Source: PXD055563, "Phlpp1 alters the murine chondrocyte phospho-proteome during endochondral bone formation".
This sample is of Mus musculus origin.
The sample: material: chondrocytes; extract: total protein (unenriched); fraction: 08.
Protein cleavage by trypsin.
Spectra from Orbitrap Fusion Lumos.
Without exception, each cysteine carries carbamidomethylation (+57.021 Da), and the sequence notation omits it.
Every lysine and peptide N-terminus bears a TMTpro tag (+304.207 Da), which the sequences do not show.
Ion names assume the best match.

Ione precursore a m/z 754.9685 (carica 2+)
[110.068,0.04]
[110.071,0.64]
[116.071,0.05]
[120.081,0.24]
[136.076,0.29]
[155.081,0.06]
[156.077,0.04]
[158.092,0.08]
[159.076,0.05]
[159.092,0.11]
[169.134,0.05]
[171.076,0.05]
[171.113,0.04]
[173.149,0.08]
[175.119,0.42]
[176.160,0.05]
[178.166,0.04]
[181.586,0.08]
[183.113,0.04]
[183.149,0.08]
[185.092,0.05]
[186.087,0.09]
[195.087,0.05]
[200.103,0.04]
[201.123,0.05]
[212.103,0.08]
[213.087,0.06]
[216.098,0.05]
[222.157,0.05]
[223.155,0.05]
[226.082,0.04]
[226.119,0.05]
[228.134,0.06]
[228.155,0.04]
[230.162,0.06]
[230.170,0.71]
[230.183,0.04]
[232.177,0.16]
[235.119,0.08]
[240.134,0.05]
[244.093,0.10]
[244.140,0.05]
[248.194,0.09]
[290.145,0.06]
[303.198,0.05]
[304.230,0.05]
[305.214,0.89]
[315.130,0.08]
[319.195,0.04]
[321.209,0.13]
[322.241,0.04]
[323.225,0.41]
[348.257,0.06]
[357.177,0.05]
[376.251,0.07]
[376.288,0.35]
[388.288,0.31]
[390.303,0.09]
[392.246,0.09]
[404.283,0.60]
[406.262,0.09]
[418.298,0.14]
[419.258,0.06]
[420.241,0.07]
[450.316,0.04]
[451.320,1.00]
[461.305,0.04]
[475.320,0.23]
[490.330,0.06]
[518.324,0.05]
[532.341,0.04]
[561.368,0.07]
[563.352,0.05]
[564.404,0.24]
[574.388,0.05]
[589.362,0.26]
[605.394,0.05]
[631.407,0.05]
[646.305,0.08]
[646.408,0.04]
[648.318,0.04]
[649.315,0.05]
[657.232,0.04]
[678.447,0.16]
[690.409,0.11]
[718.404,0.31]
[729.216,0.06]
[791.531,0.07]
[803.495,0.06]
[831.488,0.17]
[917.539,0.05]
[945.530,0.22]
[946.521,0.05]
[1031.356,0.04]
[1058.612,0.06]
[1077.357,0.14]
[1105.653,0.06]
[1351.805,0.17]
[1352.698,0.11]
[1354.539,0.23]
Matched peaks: 451.320 y1, 305.214 whole tag, 404.283 b1, 376.288 a1, 718.404 b4, 589.362 b3, 564.404 y2, 475.320 b2, 945.530 b6, 831.488 b5, 678.447 y3, 690.409 a4, 315.130 int. ANE, 791.531 y4, 561.368 a3, 1058.612 b7, 803.495 a5, 1105.653 y7, 357.177 int. NEL, 917.539 a6
Peptide candidates:
* VANELNIK, probability 99%
Mods: only the fixed ones; Calculated monoisotopic mass: 1507.9219 Da; Error: +0.3 ppm; Cleavages seen: 7 of 7; Protein: Solute carrier family 66 member 2 (Slc66a2, Q80XM9); Residues: 100-107; Organism: Mus musculus